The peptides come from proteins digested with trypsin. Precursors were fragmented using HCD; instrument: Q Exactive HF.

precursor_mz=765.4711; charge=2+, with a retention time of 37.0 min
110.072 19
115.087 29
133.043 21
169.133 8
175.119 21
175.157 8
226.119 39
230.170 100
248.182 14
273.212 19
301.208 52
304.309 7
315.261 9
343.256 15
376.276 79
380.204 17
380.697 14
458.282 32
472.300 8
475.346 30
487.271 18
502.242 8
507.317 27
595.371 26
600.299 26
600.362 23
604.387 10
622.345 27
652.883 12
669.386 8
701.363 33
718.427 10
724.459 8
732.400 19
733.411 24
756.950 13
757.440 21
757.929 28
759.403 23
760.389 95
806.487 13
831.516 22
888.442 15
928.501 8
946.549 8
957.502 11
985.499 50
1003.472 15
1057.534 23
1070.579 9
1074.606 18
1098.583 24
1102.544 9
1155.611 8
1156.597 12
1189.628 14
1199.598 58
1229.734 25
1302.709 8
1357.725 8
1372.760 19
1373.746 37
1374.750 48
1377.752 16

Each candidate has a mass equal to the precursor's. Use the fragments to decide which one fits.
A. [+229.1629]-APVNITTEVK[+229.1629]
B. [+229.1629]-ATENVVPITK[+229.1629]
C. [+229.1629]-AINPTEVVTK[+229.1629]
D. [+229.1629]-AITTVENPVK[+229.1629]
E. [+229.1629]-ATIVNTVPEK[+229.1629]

A: [+229.1629]-APVNITTEVK[+229.1629]. b and y ions matched to peaks: 7 for A, 3 for B, 3 for C, 4 for D and 3 for E.

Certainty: almost certain, 99%
Assignments: cleaved tag (230.170), a1 (273.212), b1 (301.208), y1 (376.276), y2 (475.346), y3 (604.387), b5 (724.459), y5 (806.487), y9 (1229.734)